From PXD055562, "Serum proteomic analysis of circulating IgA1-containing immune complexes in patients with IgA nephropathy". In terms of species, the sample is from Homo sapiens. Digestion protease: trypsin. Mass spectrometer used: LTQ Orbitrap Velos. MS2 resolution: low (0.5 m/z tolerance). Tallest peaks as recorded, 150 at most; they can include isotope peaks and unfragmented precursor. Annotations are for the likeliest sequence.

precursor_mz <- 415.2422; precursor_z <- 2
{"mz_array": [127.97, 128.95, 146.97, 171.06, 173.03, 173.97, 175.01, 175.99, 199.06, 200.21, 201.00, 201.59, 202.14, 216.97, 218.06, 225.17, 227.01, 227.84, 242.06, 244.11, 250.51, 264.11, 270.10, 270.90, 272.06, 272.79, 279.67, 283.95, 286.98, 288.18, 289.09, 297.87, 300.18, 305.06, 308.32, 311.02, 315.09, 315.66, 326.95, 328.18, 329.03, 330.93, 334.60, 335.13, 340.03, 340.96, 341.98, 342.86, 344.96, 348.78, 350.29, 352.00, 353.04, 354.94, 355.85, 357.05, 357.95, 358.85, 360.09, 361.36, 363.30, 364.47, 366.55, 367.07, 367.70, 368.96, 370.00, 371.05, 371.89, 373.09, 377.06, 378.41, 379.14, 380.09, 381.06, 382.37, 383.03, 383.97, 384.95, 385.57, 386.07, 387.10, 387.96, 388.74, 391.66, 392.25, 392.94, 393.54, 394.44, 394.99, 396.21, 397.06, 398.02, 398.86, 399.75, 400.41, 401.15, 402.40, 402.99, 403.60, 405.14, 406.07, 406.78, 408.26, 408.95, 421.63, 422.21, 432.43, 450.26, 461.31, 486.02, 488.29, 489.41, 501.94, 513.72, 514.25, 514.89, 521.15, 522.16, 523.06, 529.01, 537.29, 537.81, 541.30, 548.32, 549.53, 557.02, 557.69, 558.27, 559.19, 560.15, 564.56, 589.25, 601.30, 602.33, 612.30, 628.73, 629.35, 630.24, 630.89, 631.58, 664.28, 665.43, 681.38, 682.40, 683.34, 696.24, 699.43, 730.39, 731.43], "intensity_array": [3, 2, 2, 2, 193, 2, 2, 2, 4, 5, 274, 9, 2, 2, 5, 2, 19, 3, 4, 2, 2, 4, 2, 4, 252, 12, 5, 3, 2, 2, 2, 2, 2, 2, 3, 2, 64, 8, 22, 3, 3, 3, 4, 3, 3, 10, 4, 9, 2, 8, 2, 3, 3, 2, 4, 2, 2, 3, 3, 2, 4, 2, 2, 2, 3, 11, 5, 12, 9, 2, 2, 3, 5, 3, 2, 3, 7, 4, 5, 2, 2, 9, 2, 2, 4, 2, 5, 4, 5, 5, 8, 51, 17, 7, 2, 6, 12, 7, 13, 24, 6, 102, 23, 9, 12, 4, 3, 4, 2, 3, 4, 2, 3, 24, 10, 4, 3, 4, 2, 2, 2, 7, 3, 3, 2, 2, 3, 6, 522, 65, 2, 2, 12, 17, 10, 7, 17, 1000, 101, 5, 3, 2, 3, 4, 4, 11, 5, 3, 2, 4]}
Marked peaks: 173.03 [a2], 201.00 [b2], 272.06 [b3], 315.09 [y7++], 406.07 [parent-H2O++], 558.27 [y6], 559.19 [y6 13C], 629.35 [y7], 630.24 [y7 13C]
Possible sequences:
#1 SLAPTAAAK (prob. 70%)